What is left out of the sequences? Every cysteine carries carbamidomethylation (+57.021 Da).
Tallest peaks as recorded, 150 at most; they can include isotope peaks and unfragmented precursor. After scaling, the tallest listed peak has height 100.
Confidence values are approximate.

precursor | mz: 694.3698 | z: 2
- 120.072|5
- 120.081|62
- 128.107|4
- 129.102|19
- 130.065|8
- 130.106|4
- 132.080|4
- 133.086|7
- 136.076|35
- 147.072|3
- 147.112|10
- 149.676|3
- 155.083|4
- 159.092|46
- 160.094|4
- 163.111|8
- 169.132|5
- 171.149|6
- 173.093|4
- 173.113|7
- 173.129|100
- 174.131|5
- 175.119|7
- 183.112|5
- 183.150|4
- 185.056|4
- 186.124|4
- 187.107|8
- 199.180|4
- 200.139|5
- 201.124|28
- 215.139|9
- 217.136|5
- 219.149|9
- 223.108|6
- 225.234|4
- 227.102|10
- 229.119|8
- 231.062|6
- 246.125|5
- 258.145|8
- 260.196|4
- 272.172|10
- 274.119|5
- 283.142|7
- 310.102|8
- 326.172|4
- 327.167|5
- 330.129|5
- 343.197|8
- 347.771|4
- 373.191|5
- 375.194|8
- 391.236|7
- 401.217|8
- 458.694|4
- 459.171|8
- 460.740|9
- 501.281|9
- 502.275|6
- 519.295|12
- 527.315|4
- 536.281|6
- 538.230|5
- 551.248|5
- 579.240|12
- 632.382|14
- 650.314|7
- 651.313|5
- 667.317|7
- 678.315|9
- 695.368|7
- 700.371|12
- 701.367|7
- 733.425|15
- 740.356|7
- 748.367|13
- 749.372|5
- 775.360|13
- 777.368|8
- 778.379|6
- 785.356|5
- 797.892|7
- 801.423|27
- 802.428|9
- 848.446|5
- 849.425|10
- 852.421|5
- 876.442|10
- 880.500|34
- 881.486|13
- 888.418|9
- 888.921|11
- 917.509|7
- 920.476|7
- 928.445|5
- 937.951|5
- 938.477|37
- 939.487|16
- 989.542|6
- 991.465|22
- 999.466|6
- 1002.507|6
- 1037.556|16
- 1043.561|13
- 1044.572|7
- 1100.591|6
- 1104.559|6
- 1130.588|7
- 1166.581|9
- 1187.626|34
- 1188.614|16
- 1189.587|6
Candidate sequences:
* SIGSYFTLQMLK, 0.99
Mods: none | Elemental formula: C64H102N14O18S | Precursor mass error: +2.4 ppm | Share of listed intensity explained: 39% | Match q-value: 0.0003 | Observed mass: 1386.725 Da | Residues whose order the peaks leave open: S1-I2
Assigned peaks:
mz,ion
147.112,y1
260.196,y2
391.236,y3
519.295,y4
632.382,y5
733.425,y6
880.500,y7
1043.561,y8
1130.588,y9
1187.626,y10
201.124,b2
258.145,b3
129.102,y1-H2O
501.281,y4-H2O
502.275,y4-NH3
183.112,b2-H2O
327.167,b4-H2O
173.129,a2
343.197,int TLQ
373.191,int LQM
120.081,imm F
136.076,imm Y
130.106,y1-H2O isotope
174.131,a2 isotope
1044.572,y8 isotope

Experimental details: The sample originates from Homo sapiens. The sample: strain: HEK293T; material: cells; genotype: 3x-FLAG-viperin overexpression; treatment: anti-FLAG pull-down; extract: anti-FLAG immunoprecipitation. Digest: trypsin. Fragment spectra were generated by HCD and measured on Orbitrap Fusion.